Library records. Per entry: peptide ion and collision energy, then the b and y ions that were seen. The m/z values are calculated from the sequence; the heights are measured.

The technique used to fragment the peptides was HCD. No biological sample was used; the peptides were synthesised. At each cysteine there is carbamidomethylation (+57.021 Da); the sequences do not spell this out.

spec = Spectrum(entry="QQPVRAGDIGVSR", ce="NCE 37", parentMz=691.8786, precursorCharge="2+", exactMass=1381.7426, ms2={531.32: (100, "y5"), 852.43: (64, "b8"), 175.12: (41, "y1"), 774.41: (21, "y8"), 257.12: (15, "b2"), 563.82: (14, "y11++"), 703.37: (9, "y7"), 1022.54: (8, "b10"), 262.15: (8, "y2"), 418.24: (6, "y4"), 1208.64: (4, "b12"), 609.35: (3, "b5"), 646.35: (3, "y6"), 1121.61: (3, "b11"), 627.85: (3, "y12++"), 465.76: (3, "y9++"), 930.51: (2, "y9")})

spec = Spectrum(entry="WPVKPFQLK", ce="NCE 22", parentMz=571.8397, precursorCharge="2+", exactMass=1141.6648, ms2={478.80: (100, "y8++"), 632.38: (42, "y5"), 859.54: (25, "y7"), 383.21: (17, "b3"), 284.14: (17, "b2"), 760.47: (15, "y6"), 147.11: (15, "y1"), 956.59: (13, "y8"), 511.30: (13, "b4"), 996.57: (11, "b8"), 498.79: (11, "b8++"), 260.20: (10, "y2"), 430.27: (9, "y7++"), 883.48: (6, "b7"), 755.42: (1, "b6"), 388.26: (1, "y3"), 442.24: (1, "b7++")})

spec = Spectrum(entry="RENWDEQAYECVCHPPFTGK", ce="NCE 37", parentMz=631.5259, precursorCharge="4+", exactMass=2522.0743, ms2={646.36: (100, "y6"), 701.30: (69, "b5"), 830.34: (31, "b6"), 400.19: (29, "b3"), 586.27: (23, "b4"), 147.11: (19, "y1"), 204.13: (16, "y2"), 549.30: (16, "y5"), 305.18: (16, "y3"), 958.40: (12, "b7"), 601.78: (11, "y10++"), 747.83: (11, "y12++"), 943.45: (10, "y8"), 783.41: (9, "y7"), 666.30: (7, "y11++"), 1029.44: (7, "b8"), 847.38: (6, "y14++"), 1042.51: (6, "y9"), 286.15: (5, "b2"), 1202.54: (5, "y10"), 452.25: (5, "y4"), 293.64: (4, "b4++"), 351.15: (4, "b5++"), 472.23: (4, "y8++"), 521.76: (3, "y9++"), 1331.59: (2, "y11"), 415.68: (2, "b6++"), 479.70: (2, "b7++"), 392.21: (2, "y7++")})

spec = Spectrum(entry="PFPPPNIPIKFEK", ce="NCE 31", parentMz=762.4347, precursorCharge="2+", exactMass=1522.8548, ms2={640.37: (100, "y11++"), 591.85: (58, "y10++"), 245.13: (15, "b2"), 1085.64: (13, "y9"), 1182.69: (13, "y10"), 761.46: (12, "y6"), 543.32: (11, "y9++"), 1279.74: (8, "y11"), 423.22: (4, "y3"), 147.11: (4, "y1"), 551.32: (2, "y4"), 551.33: (2, "b10++"), 276.16: (2, "y2"), 713.91: (2, "y12++"), 342.18: (2, "b3"), 988.58: (2, "y8"), 874.54: (1, "y7"), 439.23: (1, "b4"), 664.40: (1, "y5"), 494.79: (1, "y8++")})

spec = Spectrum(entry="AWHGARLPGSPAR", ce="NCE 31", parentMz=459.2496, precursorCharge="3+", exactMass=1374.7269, ms2={491.28: (100, "y10++"), 559.81: (83, "y11++"), 175.12: (28, "y1"), 584.32: (17, "y6"), 462.77: (6, "y9++"), 697.40: (6, "y7"), 427.25: (5, "y8++"), 258.12: (4, "b2"), 473.75: (4, "b9++"), 340.17: (4, "b6++")})

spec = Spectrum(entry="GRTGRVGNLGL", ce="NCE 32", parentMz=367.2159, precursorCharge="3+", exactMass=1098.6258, ms2={399.72: (100, "b8++"), 484.77: (43, "b10++"), 132.10: (38, "y1"), 456.26: (12, "b9++"), 189.12: (9, "y2"), 342.70: (3, "b7++"), 264.65: (2, "b5++"), 214.13: (2, "b2"), 798.43: (1, "b8"), 684.39: (1, "b7")})

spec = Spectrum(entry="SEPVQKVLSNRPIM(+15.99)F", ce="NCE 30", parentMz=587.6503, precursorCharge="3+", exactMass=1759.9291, ms2={772.93: (100, "y13++"), 217.08: (45, "b2"), 166.09: (31, "y1"), 880.43: (23, "y7"), 993.52: (22, "y8"), 674.87: (15, "y11++"), 724.91: (14, "b13++"), 724.41: (14, "y12++"), 1092.59: (13, "y9"), 313.12: (12, "y2"), 793.40: (8, "y6"), 523.26: (7, "y4"), 610.84: (6, "y10++"), 798.43: (6, "b14++"), 1220.68: (5, "y10"), 768.43: (4, "b7"), 679.36: (3, "y5"), 1348.74: (2, "y11")})

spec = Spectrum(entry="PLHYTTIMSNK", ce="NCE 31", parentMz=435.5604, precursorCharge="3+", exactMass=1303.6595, ms2={479.23: (100, "y4"), 348.19: (72, "y3"), 592.31: (29, "y5"), 261.16: (26, "y2"), 693.36: (20, "y6"), 713.36: (20, "b6"), 511.27: (12, "b4"), 147.11: (12, "y1"), 306.66: (12, "b5++"), 612.31: (7, "b5"), 256.14: (6, "b4++"), 794.41: (5, "y7"), 357.18: (4, "b6++"), 547.77: (3, "y9++"), 240.12: (3, "y4++"), 826.45: (3, "b7"), 211.14: (3, "b2"), 957.47: (2, "y8"), 957.49: (2, "b8"), 296.66: (2, "y5++"), 174.61: (1, "b3++")})